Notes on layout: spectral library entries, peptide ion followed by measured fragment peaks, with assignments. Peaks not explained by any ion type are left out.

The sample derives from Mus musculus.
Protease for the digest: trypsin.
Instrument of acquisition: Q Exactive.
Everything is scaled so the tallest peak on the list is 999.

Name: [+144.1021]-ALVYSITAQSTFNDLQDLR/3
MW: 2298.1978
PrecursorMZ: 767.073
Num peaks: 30
101.071 123 immonium Q
120.081 330 immonium F
136.076 202 immonium Y
145.097 92 int. TA-CO
145.108 80 tag ion
173.092 115 int. TA
175.119 386 y1
200.103 84 int. AQ
216.145 106 b1
288.203 999 y2
329.230 464 b2
377.146 77 int. FND
400.304 193 a3
403.230 147 y3
428.299 899 b3
531.289 105 y4
563.368 104 a4
591.362 515 b4
644.373 410 y5
660.384 755 b5-H2O
678.395 588 b5
759.398 164 y6
773.469 324 b6-H2O
856.417 74 y7-NH3
873.442 341 y7
874.516 239 b7-H2O
892.529 79 b7
1020.511 270 y8
1121.558 212 y9
1208.590 248 y10
Assignment confidence: 0.99